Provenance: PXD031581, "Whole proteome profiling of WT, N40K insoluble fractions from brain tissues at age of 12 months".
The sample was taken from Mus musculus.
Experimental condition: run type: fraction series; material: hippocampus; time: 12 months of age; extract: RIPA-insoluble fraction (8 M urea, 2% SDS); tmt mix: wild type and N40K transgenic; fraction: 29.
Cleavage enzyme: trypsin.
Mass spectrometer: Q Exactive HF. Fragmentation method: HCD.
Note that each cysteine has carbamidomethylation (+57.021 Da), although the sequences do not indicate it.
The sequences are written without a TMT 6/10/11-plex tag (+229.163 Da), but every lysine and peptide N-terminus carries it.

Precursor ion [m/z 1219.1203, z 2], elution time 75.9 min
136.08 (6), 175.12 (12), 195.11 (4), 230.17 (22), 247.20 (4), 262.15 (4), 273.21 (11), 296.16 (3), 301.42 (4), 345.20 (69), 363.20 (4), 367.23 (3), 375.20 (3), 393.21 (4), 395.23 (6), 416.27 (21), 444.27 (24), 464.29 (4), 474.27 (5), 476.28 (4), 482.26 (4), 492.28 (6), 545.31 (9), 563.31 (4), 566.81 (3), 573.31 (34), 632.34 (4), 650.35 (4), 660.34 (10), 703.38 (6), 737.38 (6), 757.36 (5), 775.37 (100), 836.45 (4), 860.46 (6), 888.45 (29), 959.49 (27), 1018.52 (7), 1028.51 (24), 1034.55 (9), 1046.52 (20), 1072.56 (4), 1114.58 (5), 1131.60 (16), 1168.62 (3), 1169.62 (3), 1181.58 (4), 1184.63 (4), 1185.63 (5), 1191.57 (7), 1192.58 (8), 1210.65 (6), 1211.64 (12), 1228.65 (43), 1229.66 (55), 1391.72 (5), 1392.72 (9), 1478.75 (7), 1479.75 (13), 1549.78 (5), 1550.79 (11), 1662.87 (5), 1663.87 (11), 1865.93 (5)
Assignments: 175.12 y1 +R, 262.15 y2 +S, 363.20 y3 +T, 476.28 y4 +L, 563.31 y5 +S, 650.35 y6 +S, 737.38 y7 +S, 836.45 y8 +V, 1034.55 y10 +PT, 1131.60 y11 +P, 1228.65 y12 +P, 1391.72 y13 +Y, 1478.75 y14 +S, 1549.78 y15 +A, 1662.87 y16 +L, 345.20 b1 +D, 444.27 b2 +V, 573.31 b3 +E, 660.34 b4 +S, 775.37 b5 +D, 888.45 b6 +L, 959.49 b7 +A, 1046.52 b8 +S, 1114.58 y11-17, 1210.65 y12-18, 1211.64 y12-17, 757.36 b5-18, 1028.51 b8-18, 1191.57 b9-18, 416.27 a2, 545.31 a3, 632.34 a4, 860.46 a6, 1018.52 a8, 195.11 PP internal, 296.16 PPT internal, 393.21 PPPT internal, 395.23 PPTV internal, 482.26 PPTVS internal, 492.28 PPPTV internal, 136.08 imm Y, 230.17 intact tag, 1192.58 b9-18 iso1, 1229.66 y12 iso1, 1392.72 y13 iso1
Peptide: DVESDLASYPPPTVSSSLTSR
Posterior probability: 99%
Modified residues: only the fixed ones; Chemical formula: C102[13C]4H170N25[15N]O39; Intensity explained: 86%; Cleavages seen: 19 of 20; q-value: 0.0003; Neutral mass: 2436.226 Da